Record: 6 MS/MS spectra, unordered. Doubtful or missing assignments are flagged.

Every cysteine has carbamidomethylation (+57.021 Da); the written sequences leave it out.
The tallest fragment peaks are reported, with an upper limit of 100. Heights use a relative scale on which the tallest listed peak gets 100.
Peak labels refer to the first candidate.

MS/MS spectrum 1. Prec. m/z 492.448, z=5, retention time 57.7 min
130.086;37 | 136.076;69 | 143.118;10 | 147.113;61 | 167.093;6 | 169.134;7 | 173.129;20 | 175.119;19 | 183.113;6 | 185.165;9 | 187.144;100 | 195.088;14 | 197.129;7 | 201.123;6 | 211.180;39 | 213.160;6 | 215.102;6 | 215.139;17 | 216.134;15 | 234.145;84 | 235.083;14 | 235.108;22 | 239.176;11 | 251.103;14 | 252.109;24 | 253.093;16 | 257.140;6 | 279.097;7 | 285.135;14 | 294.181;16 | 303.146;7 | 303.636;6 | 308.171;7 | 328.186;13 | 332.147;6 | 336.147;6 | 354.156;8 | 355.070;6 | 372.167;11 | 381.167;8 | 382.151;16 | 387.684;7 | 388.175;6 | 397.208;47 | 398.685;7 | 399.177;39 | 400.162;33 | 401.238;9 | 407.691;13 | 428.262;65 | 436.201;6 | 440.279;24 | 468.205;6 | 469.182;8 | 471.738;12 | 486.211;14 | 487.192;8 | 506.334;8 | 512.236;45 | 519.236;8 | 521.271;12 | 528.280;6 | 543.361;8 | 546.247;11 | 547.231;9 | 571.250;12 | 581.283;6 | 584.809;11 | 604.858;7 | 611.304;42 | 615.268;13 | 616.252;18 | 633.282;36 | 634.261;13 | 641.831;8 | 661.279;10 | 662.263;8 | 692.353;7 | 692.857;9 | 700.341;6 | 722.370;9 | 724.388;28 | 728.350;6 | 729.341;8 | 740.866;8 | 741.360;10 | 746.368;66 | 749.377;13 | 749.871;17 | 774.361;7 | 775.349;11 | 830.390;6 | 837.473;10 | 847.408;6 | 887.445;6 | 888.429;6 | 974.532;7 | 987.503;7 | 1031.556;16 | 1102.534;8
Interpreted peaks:
| m/z | ion |
|---|---|
| 147.113 | y1+ +K |
| 234.145 | y2+ +S |
| 397.208 | y3+ +Y |
| 512.236 | y4+ +D |
| 611.304 | y5+ +V |
| 724.388 | y6+ +L |
| 837.473 | y7+ +I |
| 974.532 | y8+ +H |
| 1031.556 | y9+ +G |
| 584.809 | y10++ +H |
| 641.831 | y11++ +N |
| 692.353 | y12++ +T |
| 749.871 | y13++ +N(deam) |
| 399.177 | b3+ +FNH |
| 546.247 | b4+ +F |
| 633.282 | b5+ +S |
| 746.368 | b6+ +L |
| 847.408 | b7+ +T |
| 130.086 | y1-NH3+ |
| 216.134 | y2-H2O+ |
| 740.866 | y13-H2O++ |
| 741.360 | y13-NH3++ |
| 381.167 | b3-H2O+ |
| 382.151 | b3-NH3+ |
| 615.268 | b5-H2O+ |
| 616.252 | b5-NH3+ |
| 728.350 | b6-H2O+ |
| 729.341 | b6-NH3+ |
| 830.390 | b7-NH3+ |
| 167.093 | int HG-CO |
| 173.129 | int SL-CO |
| 183.113 | int SL-H2O |
| 185.165 | int LV-CO |
| 187.144 | int LT-CO |
| 195.088 | int HG |
| 197.129 | int LT-H2O |
| 201.123 | int SL |
| 213.160 | int LV |
| 215.102 | int VD |
| 215.139 | int LT |
| 235.108 | int FS |
| 251.103 | int YS |
| 252.109 | int NH |
| 257.140 | int HF-CO |
| 279.097 | int DY |
| 285.135 | int HF |
| 308.171 | int GHI |
| 328.186 | int LVD |
| 332.147 | int HGH |
| 354.156 | int HFS-H2O |
| 372.167 | int HFS |
| 486.211 | int NHFS |
| 136.076 | imm(Y) |
| 692.857 | y12++ isotope |
Putative peptide: FNHFSLTLN(deam)TNHGHILVDYSK (prob. 95%)
Measured neutral mass: 2457.204 Da

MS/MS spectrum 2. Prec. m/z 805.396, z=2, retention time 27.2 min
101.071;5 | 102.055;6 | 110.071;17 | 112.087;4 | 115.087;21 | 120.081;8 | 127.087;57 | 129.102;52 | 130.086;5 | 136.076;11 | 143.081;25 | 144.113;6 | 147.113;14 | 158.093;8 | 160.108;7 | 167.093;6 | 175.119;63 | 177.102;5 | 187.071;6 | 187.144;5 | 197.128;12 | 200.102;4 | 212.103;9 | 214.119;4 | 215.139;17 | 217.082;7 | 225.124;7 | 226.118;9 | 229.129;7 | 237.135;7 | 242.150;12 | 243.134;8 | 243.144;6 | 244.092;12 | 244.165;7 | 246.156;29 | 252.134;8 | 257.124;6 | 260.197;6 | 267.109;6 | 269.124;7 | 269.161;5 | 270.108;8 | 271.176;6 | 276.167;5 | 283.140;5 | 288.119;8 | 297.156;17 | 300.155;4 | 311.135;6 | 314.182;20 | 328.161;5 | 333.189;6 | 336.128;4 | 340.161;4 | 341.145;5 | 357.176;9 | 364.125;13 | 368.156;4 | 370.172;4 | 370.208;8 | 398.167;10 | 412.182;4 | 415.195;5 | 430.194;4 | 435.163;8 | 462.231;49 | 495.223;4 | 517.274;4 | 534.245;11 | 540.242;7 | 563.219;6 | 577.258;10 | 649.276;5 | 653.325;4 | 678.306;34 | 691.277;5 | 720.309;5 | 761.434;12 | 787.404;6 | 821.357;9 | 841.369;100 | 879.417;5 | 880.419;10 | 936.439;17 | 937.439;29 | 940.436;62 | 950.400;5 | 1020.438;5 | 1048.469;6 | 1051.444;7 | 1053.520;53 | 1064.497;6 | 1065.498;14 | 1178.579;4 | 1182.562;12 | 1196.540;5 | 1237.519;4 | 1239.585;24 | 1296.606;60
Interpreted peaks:
| m/z | ion |
|---|---|
| 175.119 | y1+ +R |
| 246.156 | y2+ +A |
| 462.231 | y4+ +SE |
| 577.258 | y5+ +D |
| 678.306 | y6+ +T |
| 841.369 | y7+ +Y |
| 940.436 | y8+ +V |
| 1053.520 | y9+ +L |
| 1182.562 | y10+ +E |
| 1239.585 | y11+ +G |
| 1296.606 | y12+ +G |
| 314.182 | b3+ +(carb)-AAK |
| 517.274 | b10++ |
| 229.129 | y2-NH3+ |
| 412.182 | y7-H2O++ |
| 297.156 | b3-NH3+ |
| 540.242 | b6-NH3+ |
| 653.325 | b7-NH3+ |
| 158.093 | a2+ |
| 187.071 | int GE |
| 215.139 | int EL-CO |
| 217.082 | int TD |
| 225.124 | int EL-H2O |
| 243.134 | int EL |
| 243.144 | int KGG |
| 244.092 | int GGE |
| 270.108 | int SEA-H2O |
| 288.119 | int SEA |
| 300.155 | int GEL |
| 357.176 | int GGEL |
| 102.055 | imm(E) |
| 112.087 | imm(R-NH3) |
| 136.076 | imm(Y) |
Putative peptide: (carb)-AAKGGELVYTDSEAR (prob. 98%)
Measured neutral mass: 1608.777 Da

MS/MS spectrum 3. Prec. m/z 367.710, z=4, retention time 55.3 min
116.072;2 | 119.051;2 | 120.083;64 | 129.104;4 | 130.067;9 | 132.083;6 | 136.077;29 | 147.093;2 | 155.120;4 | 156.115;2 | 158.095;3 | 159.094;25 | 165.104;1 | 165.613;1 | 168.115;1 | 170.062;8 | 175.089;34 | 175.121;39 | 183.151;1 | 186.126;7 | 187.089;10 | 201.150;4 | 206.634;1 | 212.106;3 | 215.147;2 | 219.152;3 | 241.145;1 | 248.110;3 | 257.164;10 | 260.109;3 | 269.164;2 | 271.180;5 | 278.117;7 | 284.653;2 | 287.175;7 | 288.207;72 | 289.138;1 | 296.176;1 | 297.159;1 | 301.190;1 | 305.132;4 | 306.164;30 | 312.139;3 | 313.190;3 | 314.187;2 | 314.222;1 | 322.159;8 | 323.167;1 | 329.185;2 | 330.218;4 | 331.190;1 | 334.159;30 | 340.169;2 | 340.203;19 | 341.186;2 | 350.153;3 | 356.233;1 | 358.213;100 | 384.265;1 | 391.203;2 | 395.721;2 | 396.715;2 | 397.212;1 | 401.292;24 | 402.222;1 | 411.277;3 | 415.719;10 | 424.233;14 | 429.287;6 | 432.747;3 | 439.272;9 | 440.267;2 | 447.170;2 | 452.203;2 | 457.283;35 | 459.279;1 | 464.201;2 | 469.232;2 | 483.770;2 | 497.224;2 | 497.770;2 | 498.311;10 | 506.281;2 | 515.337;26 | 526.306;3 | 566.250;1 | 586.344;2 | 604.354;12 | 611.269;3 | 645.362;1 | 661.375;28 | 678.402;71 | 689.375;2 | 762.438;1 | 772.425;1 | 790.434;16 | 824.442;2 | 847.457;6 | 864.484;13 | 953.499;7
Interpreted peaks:
| m/z | ion |
|---|---|
| 175.121 | y1+ +R |
| 288.207 | y2+ +L |
| 401.292 | y3+ +L |
| 201.150 | y3++ |
| 515.337 | y4+ +N |
| 678.402 | y5+ +Y |
| 864.484 | y6+ +W |
| 432.747 | y6++ |
| 506.281 | y7++ +F |
| 186.126 | b2+ +KG |
| 287.175 | b3+ +T |
| 358.213 | b4+ +A |
| 457.283 | b5+ +V |
| 604.354 | b6+ +F |
| 790.434 | b7+ +W |
| 395.721 | b7++ |
| 953.499 | b8+ +Y |
| 158.095 | y1-NH3+ |
| 271.180 | y2-NH3+ |
| 384.265 | y3-NH3+ |
| 498.311 | y4-NH3+ |
| 661.375 | y5-NH3+ |
| 331.190 | y5-NH3++ |
| 847.457 | y6-NH3+ |
| 424.233 | y6-NH3++ |
| 497.770 | y7-NH3++ |
| 168.115 | b2-H2O+ |
| 269.164 | b3-H2O+ |
| 340.203 | b4-H2O+ |
| 341.186 | b4-NH3+ |
| 439.272 | b5-H2O+ |
| 586.344 | b6-H2O+ |
| 772.425 | b7-H2O+ |
| 330.218 | a4+ |
| 429.287 | a5+ |
| 762.438 | a7+ |
| 278.117 | int YN |
| 306.164 | int FW-CO |
| 322.159 | int WY-CO |
| 329.185 | int GTAV |
| 334.159 | int FW |
| 350.153 | int WY |
| 391.203 | int YNL |
| 464.201 | int WYN |
| 497.224 | int FWY |
| 611.269 | int FWYN |
| 120.083 | imm(F) |
| 136.077 | imm(Y) |
| 159.094 | imm(W) |
Putative peptide: KGTAVFWYNLLR (prob. 99%)
Measured neutral mass: 1466.811 Da

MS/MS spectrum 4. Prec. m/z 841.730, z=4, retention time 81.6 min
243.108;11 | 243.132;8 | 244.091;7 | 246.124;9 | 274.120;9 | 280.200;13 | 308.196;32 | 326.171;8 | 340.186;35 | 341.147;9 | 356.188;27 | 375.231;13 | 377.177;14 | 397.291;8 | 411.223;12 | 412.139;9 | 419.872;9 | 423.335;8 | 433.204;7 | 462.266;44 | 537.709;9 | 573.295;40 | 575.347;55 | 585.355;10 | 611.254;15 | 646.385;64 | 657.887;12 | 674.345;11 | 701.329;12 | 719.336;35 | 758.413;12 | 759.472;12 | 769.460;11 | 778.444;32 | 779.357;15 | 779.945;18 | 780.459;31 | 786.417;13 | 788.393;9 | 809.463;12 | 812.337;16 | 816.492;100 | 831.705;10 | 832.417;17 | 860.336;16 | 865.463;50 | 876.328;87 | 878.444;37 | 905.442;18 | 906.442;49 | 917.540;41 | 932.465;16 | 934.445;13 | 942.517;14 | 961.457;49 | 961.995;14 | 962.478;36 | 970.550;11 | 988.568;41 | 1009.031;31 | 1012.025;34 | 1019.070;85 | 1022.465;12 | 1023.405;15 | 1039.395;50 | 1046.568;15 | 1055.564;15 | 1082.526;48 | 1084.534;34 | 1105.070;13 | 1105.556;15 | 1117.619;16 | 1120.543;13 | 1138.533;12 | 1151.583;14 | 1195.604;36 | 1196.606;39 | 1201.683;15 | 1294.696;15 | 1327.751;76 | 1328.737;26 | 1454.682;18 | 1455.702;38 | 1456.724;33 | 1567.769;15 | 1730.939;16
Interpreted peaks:
| m/z | ion |
|---|---|
| 375.231 | y3+ +SLR |
| 462.266 | y4+ +S |
| 575.347 | y5+ +L |
| 646.385 | y6+ +A |
| 759.472 | y7+ +L |
| 816.492 | y8+ +G |
| 917.540 | y9+ +T |
| 988.568 | y10+ +A |
| 1117.619 | y11+ +E |
| 1327.751 | y13+ +PL |
| 769.460 | y15++ +PL |
| 865.463 | b15++ |
| 1019.070 | b18++ +PPL |
| 970.550 | y10-H2O+ |
| 809.463 | y16-NH3++ |
| 1294.696 | b24-NH3++ |
| 308.196 | int PPL |
| 340.186 | int PLE |
| 411.223 | int PLEA |
Putative peptide: (carb)-LKELTLEDLKITGTMPPLPLEATGLALSSLR (prob. 70%) or LKELTLEDLK(carb)ITGTMPPLPLEATGLALSSLR (prob. 20%)
Measured neutral mass: 3362.891 Da

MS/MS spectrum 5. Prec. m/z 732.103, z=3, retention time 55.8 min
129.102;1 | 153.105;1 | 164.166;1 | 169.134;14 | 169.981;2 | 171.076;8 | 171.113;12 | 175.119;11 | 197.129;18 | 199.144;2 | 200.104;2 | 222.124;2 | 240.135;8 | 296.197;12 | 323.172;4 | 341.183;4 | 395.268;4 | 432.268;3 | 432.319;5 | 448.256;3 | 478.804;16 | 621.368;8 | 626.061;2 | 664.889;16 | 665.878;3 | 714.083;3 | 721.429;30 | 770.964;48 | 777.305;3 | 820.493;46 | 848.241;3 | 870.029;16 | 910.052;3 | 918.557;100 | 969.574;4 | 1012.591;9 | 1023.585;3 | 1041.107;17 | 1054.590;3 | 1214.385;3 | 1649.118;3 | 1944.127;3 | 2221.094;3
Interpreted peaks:
| m/z | ion |
|---|---|
| 175.119 | y1+ +R |
| 478.804 | y8++ |
| 621.368 | y11++ +GLD |
| 664.889 | y12++ +S |
| 721.429 | y13++ +L |
| 770.964 | y14++ +V |
| 820.493 | y15++ +V |
| 870.029 | y16++ +V |
| 918.557 | y17++ +P |
| 1012.591 | y19++ +ST |
| 1041.107 | y20++ +G |
| 171.113 | b2+ +IG |
| 1054.590 | y9-NH3+ |
| 910.052 | y17-NH3++ |
| 153.105 | b2-H2O+ |
| 240.135 | b3-H2O+ |
| 341.183 | b4-H2O+ |
| 169.134 | int PV-CO |
| 197.129 | int PV |
| 199.144 | int VV |
| 200.104 | int QA |
| 296.197 | int PVV |
| 395.268 | int PVVV |
Putative peptide: IGSTPVVVLSGLDTIRQALVR (prob. 99%)
Measured neutral mass: 2193.287 Da

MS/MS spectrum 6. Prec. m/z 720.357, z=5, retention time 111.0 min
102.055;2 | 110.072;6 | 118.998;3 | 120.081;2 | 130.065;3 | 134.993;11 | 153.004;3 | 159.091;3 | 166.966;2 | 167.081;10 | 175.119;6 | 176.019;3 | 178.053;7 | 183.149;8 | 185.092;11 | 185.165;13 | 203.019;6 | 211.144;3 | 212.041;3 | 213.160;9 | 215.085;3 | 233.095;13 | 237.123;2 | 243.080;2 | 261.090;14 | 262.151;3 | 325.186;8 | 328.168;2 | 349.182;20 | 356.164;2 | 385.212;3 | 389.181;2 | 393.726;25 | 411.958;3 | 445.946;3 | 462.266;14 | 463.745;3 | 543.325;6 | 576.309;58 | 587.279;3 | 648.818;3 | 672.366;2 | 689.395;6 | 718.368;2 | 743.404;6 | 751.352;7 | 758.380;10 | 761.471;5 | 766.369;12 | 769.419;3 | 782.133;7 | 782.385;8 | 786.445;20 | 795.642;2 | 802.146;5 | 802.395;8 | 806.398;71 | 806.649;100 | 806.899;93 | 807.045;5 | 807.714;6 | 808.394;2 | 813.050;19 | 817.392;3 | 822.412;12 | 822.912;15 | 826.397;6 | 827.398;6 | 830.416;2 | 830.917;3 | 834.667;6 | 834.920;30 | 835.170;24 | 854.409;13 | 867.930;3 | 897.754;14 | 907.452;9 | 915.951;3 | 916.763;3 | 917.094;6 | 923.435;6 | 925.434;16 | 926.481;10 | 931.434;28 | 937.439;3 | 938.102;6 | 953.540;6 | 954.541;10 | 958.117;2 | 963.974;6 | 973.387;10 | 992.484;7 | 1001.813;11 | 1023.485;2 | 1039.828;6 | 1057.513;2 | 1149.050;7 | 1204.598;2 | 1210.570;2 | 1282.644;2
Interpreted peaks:
| m/z | ion |
|---|---|
| 175.119 | y1+ +R |
| 262.151 | y2+ +S |
| 349.182 | y3+ +S |
| 462.266 | y4+ +L |
| 576.309 | y5+ +N |
| 689.395 | y6+ +L |
| 786.445 | y7+ +P |
| 393.726 | y7++ |
| 758.380 | y13++ |
| 822.412 | y15++ +GA |
| 963.974 | y17++ +PW |
| 992.484 | y18++ +G |
| 1149.050 | y21++ +PSE |
| 766.369 | y21+++ |
| 261.090 | b2+ +EM |
| 938.102 | b26+++ |
| 672.366 | y6-NH3+ |
| 769.419 | y7-NH3+ |
| 385.212 | y7-NH3++ |
| 243.080 | b2-H2O+ |
| 356.164 | b3-H2O+ |
| 102.055 | a1+ |
| 233.095 | a2+ |
| 325.186 | int PLN |
| 110.072 | imm(H) |
| 159.091 | imm(W) |
| 822.912 | y15++ isotope |
Putative peptide: EMLPGALH(ox)GELHPSEGPWGAPREDMTPLNLSSR (prob. 25%) or EMLPGALHGELH(ox)PSEGPWGAPREDMTPLNLSSR (prob. 25%) or EM(ox)LPGALHGELHPSEGPWGAPREDMTPLNLSSR (prob. 15%) or EMLP(ox)GALHGELHPSEGPWGAPREDMTPLNLSSR (prob. 10%)
Measured neutral mass: 3596.749 Da

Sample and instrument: The origin of the sample is Homo sapiens. The sample was digested using trypsin. Fragmentation was carried out by HCD.